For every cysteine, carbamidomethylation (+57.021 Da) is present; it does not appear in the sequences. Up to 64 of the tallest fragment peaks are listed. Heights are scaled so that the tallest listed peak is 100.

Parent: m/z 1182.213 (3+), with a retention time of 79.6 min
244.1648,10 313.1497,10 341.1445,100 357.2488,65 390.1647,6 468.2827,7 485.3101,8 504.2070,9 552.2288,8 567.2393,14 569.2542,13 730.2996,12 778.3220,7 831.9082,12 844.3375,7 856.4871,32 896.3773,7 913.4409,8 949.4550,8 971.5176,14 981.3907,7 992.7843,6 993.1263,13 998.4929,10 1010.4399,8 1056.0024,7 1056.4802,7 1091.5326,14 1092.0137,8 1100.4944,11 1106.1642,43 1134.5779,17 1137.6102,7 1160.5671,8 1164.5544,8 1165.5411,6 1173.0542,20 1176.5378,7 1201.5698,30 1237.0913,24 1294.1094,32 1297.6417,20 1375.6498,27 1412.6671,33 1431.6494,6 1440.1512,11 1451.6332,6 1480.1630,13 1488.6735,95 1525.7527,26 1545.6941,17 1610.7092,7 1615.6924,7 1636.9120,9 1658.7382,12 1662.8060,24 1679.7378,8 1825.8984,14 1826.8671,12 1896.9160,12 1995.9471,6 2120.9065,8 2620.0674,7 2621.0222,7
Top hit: VEPENPEYNAGYADVAYHLDYYDGNSLQPLK
Certainty: confident, 99%
Next best: none in contention
Mods: none
Elemental formula: C160H226N38O54
Calculated mass: 3543.6107 Da
Share of listed intensity explained: 78%
Bond coverage: 23 of 30
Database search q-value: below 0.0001
From protein: Interferon induced protein with tetratricopeptide repeats 1B like 2 (Ifit1bl2, Q3U687)
Measured neutral mass: 3543.617 Da
Residues the ladder does not order: V1-E2, P3-E4, G24-L27, P29-K31
Matched peaks: [(341.1445, "internal PEN"), (357.2488, "y_3"), (390.1647, "internal PEY"), (468.2827, "y_4-NH3"), (485.3101, "y_4"), (504.2070, "internal NPEY"), (552.2288, "b_5-NH3"), (567.2393, "internal PENPE"), (569.2542, "b_5"), (730.2996, "internal PENPEY"), (778.3220, "b_7-NH3"), (831.9082, "y_14²⁺"), (856.4871, "y_8"), (913.4409, "y_15²⁺"), (971.5176, "y_9"), (998.4929, "y_17²⁺"), (1010.4399, "b_18²⁺"), (1056.0024, "y_18²⁺"), (1091.5326, "y_19²⁺"), (1134.5779, "y_10"), (1164.5544, "y_20-NH3²⁺"), (1173.0542, "y_20²⁺"), (1176.5378, "prec-NH3³⁺"), (1201.5698, "y_21²⁺"), (1237.0913, "y_22²⁺"), (1294.1094, "y_23²⁺"), (1297.6417, "y_11"), (1375.6498, "y_24²⁺"), (1412.6671, "y_12"), (1431.6494, "y_25-NH3²⁺"), (1440.1512, "y_25²⁺"), (1480.1630, "y_26-NH3²⁺"), (1488.6735, "y_26²⁺"), (1525.7527, "y_13"), (1545.6941, "y_27²⁺"), (1658.7382, "y_29²⁺"), (1662.8060, "y_14"), (1825.8984, "y_15"), (1896.9160, "y_16"), (1995.9471, "y_17")]

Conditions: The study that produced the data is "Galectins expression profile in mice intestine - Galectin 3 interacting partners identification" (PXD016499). The sample under study is from Mus musculus. Experimental condition: strain: C57BL/6; material: jejunum enterocytes. Protease used: trypsin. Fragmented by HCD.